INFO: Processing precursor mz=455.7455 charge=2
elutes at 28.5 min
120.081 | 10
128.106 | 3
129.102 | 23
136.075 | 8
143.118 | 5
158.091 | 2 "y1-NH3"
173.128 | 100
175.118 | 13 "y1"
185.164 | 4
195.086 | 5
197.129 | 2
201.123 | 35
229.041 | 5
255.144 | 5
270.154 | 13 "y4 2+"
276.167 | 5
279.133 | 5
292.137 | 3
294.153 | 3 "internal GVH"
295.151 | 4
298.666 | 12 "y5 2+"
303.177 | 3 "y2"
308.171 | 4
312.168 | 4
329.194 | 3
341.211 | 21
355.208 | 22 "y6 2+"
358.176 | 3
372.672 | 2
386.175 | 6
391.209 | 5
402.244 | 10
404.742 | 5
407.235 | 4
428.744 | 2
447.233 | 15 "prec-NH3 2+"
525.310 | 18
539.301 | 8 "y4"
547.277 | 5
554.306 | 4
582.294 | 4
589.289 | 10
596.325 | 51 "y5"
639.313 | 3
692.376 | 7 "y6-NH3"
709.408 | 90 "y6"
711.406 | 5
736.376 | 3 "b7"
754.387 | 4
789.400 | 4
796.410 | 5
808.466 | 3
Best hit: SNLGVHQR (0.90)
Mods: none
Precursor mass error: -1.8 ppm
Bonds covered: 5 of 7
From protein: Zinc finger protein 182 (ZNF182, P17025)
Protein positions: 443-450
Order not shown by the fragments: S1-N2, V5-H6

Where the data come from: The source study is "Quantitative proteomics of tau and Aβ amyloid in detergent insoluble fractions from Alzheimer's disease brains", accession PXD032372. Sample from Homo sapiens. Sample conditions: material: frontal cortex; clinical group: Alzheimer's disease. The proteins were cleaved with trypsin. Spectra were acquired by HCD fragmentation; the instrument was Orbitrap Eclipse.